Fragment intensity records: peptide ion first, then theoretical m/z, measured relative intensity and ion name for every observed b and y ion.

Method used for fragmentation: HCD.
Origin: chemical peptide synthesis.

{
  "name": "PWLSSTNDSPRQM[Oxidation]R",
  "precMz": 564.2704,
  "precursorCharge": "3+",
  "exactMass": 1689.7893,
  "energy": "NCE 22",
  "peak_list": [[175.119,1,"y(1)"],[284.139,32,"b(2)"],[395.703,9,"y(6)++"],[397.223,8,"b(3)"],[484.255,2,"b(4)"],[510.238,1,"y(8)++"],[560.762,3,"y(9)++"],[604.278,7,"y(10)++"],[647.794,47,"y(11)++"],[672.335,10,"b(6)"],[704.336,100,"y(12)++"],[790.399,1,"y(6)"],[797.376,25,"y(13)++"],[901.405,2,"b(8)"],[1019.469,1,"y(8)"]]
}

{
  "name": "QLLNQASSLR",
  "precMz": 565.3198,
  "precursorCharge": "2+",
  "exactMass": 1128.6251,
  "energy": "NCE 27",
  "peak_list": [[175.119,14,"y(1)"],[242.150,47,"b(2)"],[288.203,8,"y(2)"],[331.185,2,"y(6)++"],[355.234,25,"b(3)"],[375.235,21,"y(3)"],[388.206,15,"y(7)++"],[444.749,15,"y(8)++"],[462.267,59,"y(4)"],[469.277,9,"b(4)"],[501.291,3,"y(9)++"],[533.304,84,"y(5)"],[597.336,2,"b(5)"],[661.363,47,"y(6)"],[668.373,1,"b(6)"],[755.405,1,"b(7)"],[775.406,92,"y(7)"],[888.490,100,"y(8)"],[1001.574,7,"y(9)"]]
}

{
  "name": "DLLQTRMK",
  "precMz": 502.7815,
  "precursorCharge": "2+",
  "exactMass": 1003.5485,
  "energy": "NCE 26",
  "peak_list": [[147.113,12,"y(1)"],[229.118,70,"b(2)"],[278.153,6,"y(2)"],[332.184,8,"y(5)++"],[342.202,17,"b(3)"],[364.208,1,"b(6)++"],[388.726,78,"y(6)++"],[434.254,10,"y(3)"],[445.268,37,"y(7)++"],[470.261,1,"b(4)"],[535.302,42,"y(4)"],[663.361,100,"y(5)"],[727.410,9,"b(6)"],[776.445,68,"y(6)"],[858.450,8,"b(7)"]]
}

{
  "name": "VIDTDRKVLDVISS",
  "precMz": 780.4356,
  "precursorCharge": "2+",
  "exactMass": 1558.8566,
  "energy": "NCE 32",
  "peak_list": [[106.050,3,"y(1)"],[193.082,26,"y(2)"],[213.160,58,"b(2)"],[306.166,7,"y(3)"],[328.187,37,"b(3)"],[405.234,2,"y(4)"],[414.732,3,"b(7)++"],[429.234,3,"b(4)"],[464.267,10,"b(8)++"],[520.809,17,"b(9)++"],[544.261,4,"b(5)"],[578.322,80,"b(10)++"],[616.846,2,"y(11)++"],[627.856,40,"b(11)++"],[684.398,15,"b(12)++"],[700.362,6,"b(6)"],[727.914,10,"b(13)++"],[828.457,28,"b(7)"],[927.526,38,"b(8)"],[1016.610,5,"y(9)"],[1040.610,28,"b(9)"],[1131.637,2,"y(10)"],[1155.637,100,"b(10)"],[1232.684,2,"y(11)"],[1254.705,26,"b(11)"],[1347.711,12,"y(12)"],[1367.789,7,"b(12)"]]
}

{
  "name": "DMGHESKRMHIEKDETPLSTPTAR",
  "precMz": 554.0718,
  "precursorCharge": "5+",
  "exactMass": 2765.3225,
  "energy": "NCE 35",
  "peak_list": [[175.119,29,"y(1)"],[221.081,1,"b(4)++"],[222.632,55,"y(4)++"],[246.156,8,"y(2)"],[247.075,5,"b(2)"],[273.156,5,"y(5)++"],[304.096,1,"b(3)"],[347.204,28,"y(3)"],[403.847,1,"b(10)+++"],[421.740,1,"y(8)++"],[439.233,1,"y(12)+++"],[441.155,4,"b(4)"],[441.541,1,"b(11)+++"],[444.257,100,"y(4)"],[484.555,2,"b(12)+++"],[545.304,12,"y(5)"],[565.596,2,"b(14)+++"],[570.198,3,"b(5)"],[605.266,7,"b(10)++"],[608.610,2,"b(15)+++"],[632.336,28,"y(6)"],[642.293,7,"b(16)+++"],[661.808,4,"b(11)++"],[674.644,2,"b(17)+++"],[712.338,2,"b(18)+++"],[726.330,4,"b(12)++"],[745.420,2,"y(7)"],[790.377,2,"b(13)++"],[847.891,2,"b(14)++"],[912.412,2,"b(15)++"],[941.426,1,"b(8)"],[962.936,2,"b(16)++"]]
}

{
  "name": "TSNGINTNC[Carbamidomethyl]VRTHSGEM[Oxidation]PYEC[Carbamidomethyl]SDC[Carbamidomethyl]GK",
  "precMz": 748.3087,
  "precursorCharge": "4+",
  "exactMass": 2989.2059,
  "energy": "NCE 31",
  "peak_list": [[147.113,16,"y(1)"],[189.087,92,"b(2)"],[204.134,19,"y(2)"],[303.130,7,"b(3)"],[360.151,27,"b(4)"],[363.631,7,"y(6)++"],[364.165,70,"y(3)"],[473.235,7,"b(5)"],[479.192,19,"y(4)"],[558.206,69,"y(14)+++"],[558.210,69,"y(9)++"],[566.224,42,"y(5)"],[631.728,11,"y(10)++"],[726.255,90,"y(6)"],[801.986,15,"y(20)+++"],[840.000,52,"y(21)+++"],[855.297,97,"y(7)"],[864.890,13,"b(16)++"],[876.357,9,"b(23)+++"],[877.695,12,"y(22)+++"],[896.702,34,"y(23)+++"],[929.700,21,"b(24)+++"],[934.716,43,"y(24)+++"],[938.407,29,"b(17)++"],[1018.360,25,"y(8)"],[1094.929,9,"y(18)++"],[1115.413,100,"y(9)"],[1151.951,12,"y(19)++"],[1202.475,11,"y(20)++"],[1259.496,22,"y(21)++"],[1448.513,6,"y(12)"]]
}

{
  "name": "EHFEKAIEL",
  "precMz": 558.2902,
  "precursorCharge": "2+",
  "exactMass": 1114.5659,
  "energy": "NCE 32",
  "peak_list": [[132.102,33,"y(1)"],[261.145,16,"y(2)"],[267.109,100,"b(2)"],[371.680,4,"b(6)++"],[414.177,26,"b(3)"],[428.222,8,"b(7)++"],[492.743,14,"b(8)++"],[493.769,35,"y(8)++"],[543.220,18,"b(4)"],[573.361,19,"y(5)"],[671.315,15,"b(5)"],[702.403,19,"y(6)"],[742.352,39,"b(6)"],[849.472,37,"y(7)"],[855.436,48,"b(7)"],[984.479,13,"b(8)"]]
}

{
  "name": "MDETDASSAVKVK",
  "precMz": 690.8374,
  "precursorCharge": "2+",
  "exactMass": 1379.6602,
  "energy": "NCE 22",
  "peak_list": [[147.113,18,"y(1)"],[246.181,18,"y(2)"],[247.075,30,"b(2)"],[374.276,21,"y(3)"],[376.117,34,"b(3)"],[473.345,8,"y(4)"],[477.165,19,"b(4)"],[503.282,7,"y(10)++"],[544.382,10,"y(5)"],[567.804,100,"y(11)++"],[592.192,26,"b(5)"],[617.785,5,"b(12)++"],[625.317,38,"y(12)++"],[631.414,22,"y(6)"],[663.229,14,"b(6)"],[718.446,43,"y(7)"],[750.261,7,"b(7)"],[789.483,49,"y(8)"],[904.510,46,"y(9)"],[908.330,3,"b(9)"],[1005.557,44,"y(10)"],[1007.399,17,"b(10)"],[1134.600,18,"y(11)"],[1234.562,21,"b(12)"],[1249.627,7,"y(12)"]]
}

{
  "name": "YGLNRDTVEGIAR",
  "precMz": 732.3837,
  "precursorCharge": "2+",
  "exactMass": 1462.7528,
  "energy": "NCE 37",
  "peak_list": [[175.119,100,"y(1)"],[221.092,35,"b(2)"],[246.156,19,"y(2)"],[334.176,7,"b(3)"],[359.240,5,"y(3)"],[410.701,3,"b(7)++"],[416.262,79,"y(4)"],[448.219,6,"b(4)"],[508.778,5,"y(9)++"],[524.757,2,"b(9)++"],[545.304,28,"y(5)"],[553.267,8,"b(10)++"],[565.799,7,"y(10)++"],[604.320,12,"b(5)"],[622.341,19,"y(11)++"],[644.373,19,"y(6)"],[650.852,7,"y(12)++"],[719.347,33,"b(6)"],[745.420,64,"y(7)"],[820.395,13,"b(7)"],[860.447,56,"y(8)"],[919.463,11,"b(8)"],[1048.506,34,"b(9)"],[1105.527,60,"b(10)"],[1218.611,14,"b(11)"],[1289.648,14,"b(12)"]]
}